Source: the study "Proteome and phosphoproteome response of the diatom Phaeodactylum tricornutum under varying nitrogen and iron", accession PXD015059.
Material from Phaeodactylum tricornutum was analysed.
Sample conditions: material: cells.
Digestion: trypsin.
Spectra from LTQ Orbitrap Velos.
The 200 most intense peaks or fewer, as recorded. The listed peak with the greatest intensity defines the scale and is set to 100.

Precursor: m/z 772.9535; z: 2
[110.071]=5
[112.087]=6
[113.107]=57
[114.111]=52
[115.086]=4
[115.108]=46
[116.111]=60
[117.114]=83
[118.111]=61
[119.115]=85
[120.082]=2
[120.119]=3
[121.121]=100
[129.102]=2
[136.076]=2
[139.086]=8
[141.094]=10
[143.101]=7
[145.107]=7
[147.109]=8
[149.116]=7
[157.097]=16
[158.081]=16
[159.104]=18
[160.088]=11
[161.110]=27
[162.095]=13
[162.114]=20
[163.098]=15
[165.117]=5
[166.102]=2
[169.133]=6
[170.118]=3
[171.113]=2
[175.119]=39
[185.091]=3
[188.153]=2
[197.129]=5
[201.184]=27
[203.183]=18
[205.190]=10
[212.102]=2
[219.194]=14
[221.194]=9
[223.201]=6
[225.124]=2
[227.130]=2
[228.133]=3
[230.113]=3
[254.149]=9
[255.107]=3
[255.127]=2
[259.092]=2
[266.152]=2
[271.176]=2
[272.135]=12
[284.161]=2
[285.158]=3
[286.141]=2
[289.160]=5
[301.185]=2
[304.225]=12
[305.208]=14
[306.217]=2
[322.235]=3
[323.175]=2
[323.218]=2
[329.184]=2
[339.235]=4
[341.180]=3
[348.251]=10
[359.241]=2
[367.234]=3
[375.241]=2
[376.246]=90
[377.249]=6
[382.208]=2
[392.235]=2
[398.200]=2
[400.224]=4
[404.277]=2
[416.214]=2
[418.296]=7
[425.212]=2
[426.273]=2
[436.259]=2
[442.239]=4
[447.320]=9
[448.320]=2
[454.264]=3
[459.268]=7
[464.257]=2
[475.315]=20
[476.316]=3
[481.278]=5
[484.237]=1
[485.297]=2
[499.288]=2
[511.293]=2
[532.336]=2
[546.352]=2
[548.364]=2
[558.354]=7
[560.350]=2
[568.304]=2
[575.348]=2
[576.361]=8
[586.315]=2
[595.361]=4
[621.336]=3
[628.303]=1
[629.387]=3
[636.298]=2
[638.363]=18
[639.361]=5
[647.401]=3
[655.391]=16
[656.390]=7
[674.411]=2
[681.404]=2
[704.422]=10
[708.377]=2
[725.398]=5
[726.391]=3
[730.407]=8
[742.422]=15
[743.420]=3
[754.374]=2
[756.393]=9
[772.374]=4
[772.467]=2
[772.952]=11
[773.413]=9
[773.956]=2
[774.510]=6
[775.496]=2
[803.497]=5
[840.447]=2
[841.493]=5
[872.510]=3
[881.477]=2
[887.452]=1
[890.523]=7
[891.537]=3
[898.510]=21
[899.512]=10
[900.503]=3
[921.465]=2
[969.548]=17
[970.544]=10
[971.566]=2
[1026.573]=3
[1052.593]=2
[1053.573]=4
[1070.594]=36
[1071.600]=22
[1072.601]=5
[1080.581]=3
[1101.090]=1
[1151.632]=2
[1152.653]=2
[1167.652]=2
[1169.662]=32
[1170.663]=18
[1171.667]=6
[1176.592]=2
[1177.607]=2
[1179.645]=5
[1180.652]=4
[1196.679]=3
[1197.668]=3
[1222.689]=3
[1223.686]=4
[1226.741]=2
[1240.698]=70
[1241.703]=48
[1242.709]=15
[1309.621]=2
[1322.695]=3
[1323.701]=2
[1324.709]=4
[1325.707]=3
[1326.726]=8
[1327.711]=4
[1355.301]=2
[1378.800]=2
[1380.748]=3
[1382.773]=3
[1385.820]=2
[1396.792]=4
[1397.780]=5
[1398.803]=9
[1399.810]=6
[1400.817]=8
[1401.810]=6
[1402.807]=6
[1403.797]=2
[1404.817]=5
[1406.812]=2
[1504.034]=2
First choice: [iTRAQ8plex]-AVTAGVSPVGLNR (prob. 0.99)
Elemental formula: C60[13C]7H117N20[15N]O20; Theoretical neutral mass: 1543.8989 Da; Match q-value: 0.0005; From protein: Uncharacterized protein (PTTT1_LOCUS29182, A0A8J9TF49); Residues: 129-141; Measured neutral mass: 1543.892 Da
Ions assigned: 121.121 = reporter ion | 376.246 = b1 | 119.115 = reporter ion | 117.114 = reporter ion | 118.111 = reporter ion | 116.111 = reporter ion | 113.107 = reporter ion | 114.111 = reporter ion | 115.108 = reporter ion | 175.119 = y1 | 1070.594 = y11 | 1169.662 = y12 | 1071.600 = y11 isotope | 898.510 = y9 | 475.315 = b2 | 638.363 = y6-NH3 | 1170.663 = y12 isotope | 969.548 = y10 | 157.097 = internal-GV | 655.391 = y6 | 742.422 = y7 | 272.135 = y2-NH3 | 772.952 = precursor(2+) | 348.251 = a1 | 704.422 = b5 | 970.544 = y10 isotope | 899.512 = y9 isotope | 447.320 = a2 | 254.149 = internal-PVG | 576.361 = b3 | 459.268 = y4 | 890.523 = b7 | 656.390 = y6 isotope | 558.354 = b3-H2O | 377.249 = b1 isotope | 112.087 = immonium R-NH3 | 169.133 = internal-PV-CO | 1171.667 = y12 2nd isotope | 289.160 = y2 | 639.361 = y6-NH3 isotope | 725.398 = y7-NH3 | 1072.601 = y11 2nd isotope | 481.278 = internal-PVGLN | 841.493 = y8 | 803.497 = b6 | 197.129 = internal-PV | 1053.573 = y11-NH3 | 442.239 = y4-NH3 | 647.401 = b4 | 185.091 = internal-SP | 341.180 = internal-GVSP | 230.113 = internal-TAG | 743.420 = y7 isotope | 476.316 = b2 isotope | 120.119 = reporter ion | 367.234 = internal-PVGL | 629.387 = b4-H2O | 872.510 = b7-H2O | 228.133 = internal-LN | 285.158 = internal-GLN | 548.364 = a3 | 329.184 = internal-VTAG | 171.113 = internal-GL | 212.102 = internal-TAG-H2O | 1052.593 = y11-H2O | 129.102 = internal-GV-CO | 775.496 = a6 | 881.477 = y9-NH3 | 284.161 = internal-VSP | 448.320 = a2 isotope | 1152.653 = y12-NH3 | 266.152 = internal-VSP-H2O